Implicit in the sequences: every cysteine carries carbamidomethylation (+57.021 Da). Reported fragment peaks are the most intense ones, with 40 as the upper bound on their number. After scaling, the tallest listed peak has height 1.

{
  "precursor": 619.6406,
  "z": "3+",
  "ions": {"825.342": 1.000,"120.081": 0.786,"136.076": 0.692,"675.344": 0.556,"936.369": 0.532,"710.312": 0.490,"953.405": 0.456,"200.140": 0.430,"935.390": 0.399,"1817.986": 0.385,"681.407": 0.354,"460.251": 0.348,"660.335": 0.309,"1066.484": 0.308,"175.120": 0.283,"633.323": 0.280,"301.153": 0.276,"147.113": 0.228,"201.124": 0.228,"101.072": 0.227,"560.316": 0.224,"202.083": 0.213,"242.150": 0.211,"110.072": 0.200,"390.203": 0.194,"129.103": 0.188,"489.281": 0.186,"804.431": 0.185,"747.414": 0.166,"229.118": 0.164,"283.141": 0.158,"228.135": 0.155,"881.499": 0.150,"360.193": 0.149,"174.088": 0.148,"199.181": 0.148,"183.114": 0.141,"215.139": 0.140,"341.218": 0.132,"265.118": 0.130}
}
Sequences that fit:
1. NSVLTYLLQDSM(diox)GGQAK, probability 0.90
Mods: dioxidation on M12 | Elemental formula: C78H129N21O29S | Error: +0.7 ppm | Matched intensity: 60% | Bonds covered: 8 of 16 | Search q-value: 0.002 | Organism: Trypanosoma brucei | Precursor neutral mass: 1855.900 Da | Stretches of unproven order: N1-S2, L4-L7, S11-M12, G13-A16
Peaks accounted for: 825.342 [y8]; 136.076 [imm Y]; 936.369 [y9-NH3]; 710.312 [y7]; 953.405 [y9]; 200.140 [y2-H2O]; 935.390 [y9-H2O]; 460.251 [y5]; 660.335 [b6-H2O]; 1066.484 [y10]; 301.153 [b3]; 147.113 [y1]; 201.124 [y2-NH3]; 101.072 [imm Q]; 202.083 [b2]; 242.150 [int LQ]; 129.103 [y1-H2O]; 283.141 [b3-H2O]; 174.088 [a2]; 215.139 [int LT]; 265.118 [int TY]

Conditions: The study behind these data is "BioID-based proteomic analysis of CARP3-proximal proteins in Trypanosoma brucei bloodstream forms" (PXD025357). This one is from Trypanosoma brucei. Sample conditions: material: cells; time: bloodstream form. Protein cleavage by trypsin. Mass spectrometer used: Q Exactive. Note that fragments of known charge are reported as if singly charged.